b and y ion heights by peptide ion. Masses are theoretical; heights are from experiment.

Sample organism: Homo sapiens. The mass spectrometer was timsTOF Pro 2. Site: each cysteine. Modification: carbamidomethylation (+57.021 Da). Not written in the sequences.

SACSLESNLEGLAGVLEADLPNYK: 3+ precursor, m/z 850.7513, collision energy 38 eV
[319.107:510] [b3]  [424.219:405] [y3]  [519.223:490] [b5]
[521.272:673] [y4]  [531.777:634] [y9++]  [634.356:700] [y5]
[648.266:706] [b6]  [735.298:144] [b7]  [749.383:634] [y6]
[820.420:725] [y7]  [849.341:248] [b8]  [949.463:399] [y8]
[962.425:601] [b9]  [1062.547:1000] [y9]  [1091.467:190] [b10]
[1148.489:889] [b11]  [1161.615:262] [y10]  [1218.636:510] [y11]
[1261.573:333] [b12]  [1289.674:307] [y12]  [1332.610:510] [b13]
[1389.631:353] [b14]  [1488.700:373] [b15]  [1588.822:235] [y15]

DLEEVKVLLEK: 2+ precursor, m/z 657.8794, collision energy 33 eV
[229.118:277] [b2]  [276.155:340] [y2]  [358.161:636] [b3]
[389.239:1000] [y3]  [487.203:423] [b4]  [502.324:427] [y4]
[586.272:522] [b5]  [601.392:763] [y5]  [714.367:356] [b6]
[729.487:581] [y6]  [813.435:296] [b7]  [828.555:233] [y7]
[926.519:530] [b8]  [957.598:320] [y8]  [1039.603:506] [b9]
[1086.641:443] [y9]  [1168.646:91] [b10]

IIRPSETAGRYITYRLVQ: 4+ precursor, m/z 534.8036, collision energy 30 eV
[383.277:343] [b3]  [567.361:301] [b5]  [606.348:554] [y9++]
[634.859:645] [y10++]  [670.378:1000] [y11++]  [678.393:693] [y5]
[679.383:566] [b12++]  [696.404:548] [b6]  [720.902:687] [y12++]
[779.441:157] [y6]  [892.525:693] [y7]  [1055.588:518] [y8]

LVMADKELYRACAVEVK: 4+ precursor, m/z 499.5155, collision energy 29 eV
[246.181:604] [y2]  [375.224:268] [y3]  [530.264:1000] [b5]
[545.329:281] [y5]  [548.284:835] [y9++]  [604.826:427] [y10++]
[669.348:634] [y11++]  [733.395:744] [y12++]  [761.381:494] [b13++]
[776.397:299] [y7]  [787.402:573] [b7]  [790.909:677] [y13++]
[826.427:799] [y14++]  [891.948:860] [y15++]  [900.486:299] [b8]
[932.498:408] [y8]  [1095.562:555] [y9]  [1208.646:287] [y10]
[1337.688:524] [y11]

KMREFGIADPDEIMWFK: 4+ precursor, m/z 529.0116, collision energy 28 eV
[294.181:314] [y2]  [306.154:403] [y4++]  [431.734:535] [b7++]
[467.252:314] [b8++]  [480.261:296] [y3]  [524.766:1000] [b9++]
[611.301:898] [y4]  [630.806:261] [b11++]  [692.355:164] [b5]
[695.327:487] [b12++]  [724.385:142] [y5]  [853.428:314] [y6]
[933.497:221] [b8]  [968.455:323] [y7]  [1048.524:482] [b9]
[1065.507:279] [y8]  [1389.647:208] [b12]

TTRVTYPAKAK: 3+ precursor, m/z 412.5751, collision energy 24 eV
[359.204:612] [b3]  [417.282:641] [y4]  [514.335:688] [y5]
[559.320:553] [b5]  [722.383:1000] [b6]  [819.436:406] [b7]

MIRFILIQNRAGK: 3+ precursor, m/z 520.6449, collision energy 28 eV
[275.171:273] [y3]  [331.196:259] [b5++]  [337.191:440] [y6++]
[393.733:339] [y7++]  [401.233:96] [b3]  [450.275:263] [y8++]
[545.315:148] [y5]  [548.301:235] [b4]  [643.382:226] [b10++]
[658.401:169] [y11++]  [661.385:424] [b5]  [673.374:1000] [y6]
[707.411:151] [b12++]  [714.944:219] [y12++]  [774.469:294] [b6]
[786.458:320] [y7]  [887.554:212] [b7]  [899.542:212] [y8]

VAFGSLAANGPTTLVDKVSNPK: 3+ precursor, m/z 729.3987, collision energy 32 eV
[318.181:467] [b3]  [500.295:56] [y9++]  [646.356:594] [b7]
[678.380:522] [y13++]  [717.393:533] [b8]  [735.402:544] [y14++]
[770.920:733] [y15++]  [787.431:528] [y7]  [806.439:1000] [y16++]
[831.436:133] [b9]  [862.981:594] [y17++]  [906.497:628] [y18++]
[935.007:517] [y19++]  [1008.542:272] [y20++]  [1044.060:395] [y21++]
[1298.731:272] [y12]

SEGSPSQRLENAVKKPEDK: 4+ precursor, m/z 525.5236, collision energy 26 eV
[262.140:681] [y2]  [422.250:618] [y7++]  [488.235:424] [y4]
[616.330:792] [y5]  [628.797:326] [b12++]  [744.425:417] [y6]
[777.934:722] [y13++]  [806.426:799] [b15++]  [843.493:438] [y7]
[869.976:1000] [y15++]  [914.531:660] [y8]

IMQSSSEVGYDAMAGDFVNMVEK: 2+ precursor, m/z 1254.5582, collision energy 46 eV
[373.190:384] [b3]  [375.224:158] [y3]  [460.222:345] [b4]
[506.264:717] [y4]  [547.254:774] [b5]  [620.307:475] [y5]
[634.286:311] [b6]  [719.376:311] [y6]  [763.329:610] [b7]
[862.398:503] [b8]  [866.444:288] [y7]  [919.419:491] [b9]
[981.471:322] [y8]  [1038.492:441] [y9]  [1082.482:701] [b10]
[1109.530:1000] [y10]  [1197.509:435] [b11]  [1240.570:113] [y11]
[1268.546:215] [b12]  [1311.607:51] [y12]  [1399.587:486] [b13]
[1426.634:576] [y13]  [1470.624:215] [b14]  [1527.645:232] [b15]
[1589.697:192] [y14]  [1646.719:271] [y15]

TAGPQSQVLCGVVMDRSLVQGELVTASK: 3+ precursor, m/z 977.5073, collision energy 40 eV
[455.225:492] [b5]  [542.257:746] [b6]  [670.315:410] [b7]
[694.399:467] [y13++]  [769.384:238] [b8]  [817.433:1000] [y15++]
[932.505:795] [y9]  [945.012:361] [y18++]  [1025.027:918] [y19++]
[1042.499:336] [b10]  [1081.569:771] [y20++]  [1131.103:844] [y21++]
[1157.070:795] [b22++]  [1238.649:558] [y23++]  [1263.146:418] [b24++]
[1379.715:279] [y26++]

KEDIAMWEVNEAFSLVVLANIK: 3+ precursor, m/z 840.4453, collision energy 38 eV
[374.240:465] [y3]  [445.277:554] [y4]  [486.256:1000] [b4]
[502.231:968] [b8++]  [557.293:446] [b5]  [558.361:956] [y5]
[608.787:822] [b10++]  [657.429:484] [y6]  [673.308:892] [b11++]
[688.333:510] [b6]  [708.827:611] [b12++]  [756.498:624] [y7]
[823.462:605] [y15++]  [825.877:478] [b14++]  [869.582:904] [y8]
[874.413:592] [b7]  [916.501:529] [y16++]  [931.953:828] [b16++]
[956.614:516] [y9]  [981.487:458] [b17++]  [1003.455:630] [b8]
[1102.524:624] [b9]  [1103.682:369] [y10]  [1174.719:198] [y11]
[1187.112:522] [b21++]  [1216.567:395] [b10]  [1303.762:325] [y12]
[1345.609:529] [b11]  [1416.646:465] [b12]

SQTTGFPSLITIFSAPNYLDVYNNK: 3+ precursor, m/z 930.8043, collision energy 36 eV
[317.146:680] [b3]  [375.199:524] [y3]  [418.193:585] [b4]
[475.215:524] [b5]  [538.262:809] [y4]  [620.304:551] [y10++]
[622.283:687] [b6]  [637.330:565] [y5]  [655.822:789] [y11++]
[719.336:544] [b7]  [752.357:1000] [y6]  [772.873:762] [y13++]
[829.415:857] [y14++]  [865.441:565] [y7]  [879.938:687] [y15++]
[919.452:721] [b9]  [936.481:224] [y16++]  [1032.536:367] [b10]
[1085.065:993] [y19++]  [1133.584:231] [b11]  [1158.599:864] [y20++]
[1237.634:442] [y22++]  [1239.600:524] [y10]  [1246.668:551] [b12]
[1288.158:694] [y23++]  [1310.638:463] [y11]  [1393.736:469] [b13]
[1551.805:415] [b15]

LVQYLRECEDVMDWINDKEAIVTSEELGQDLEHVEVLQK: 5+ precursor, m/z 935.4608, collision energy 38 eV
[341.218:603] [b3]  [504.282:754] [b4]  [547.814:988] [y9++]
[616.366:339] [y5]  [653.808:836] [b10++]  [669.357:433] [y11++]
[697.867:1000] [y12++]  [703.343:509] [b11++]  [754.409:854] [y13++]
[818.931:544] [y14++]  [826.376:825] [b13++]  [852.494:479] [y7]
[883.452:491] [y15++]  [902.509:181] [b7]  [919.416:287] [b14++]
[926.968:719] [y16++]  [977.492:713] [y17++]  [1027.026:421] [y18++]
[1062.540:228] [b8]  [1191.583:234] [b9]  [1254.580:585] [b20++]
[1306.610:374] [b10]  [1311.122:427] [b21++]  [1360.657:521] [b22++]
[1519.218:468] [b25++]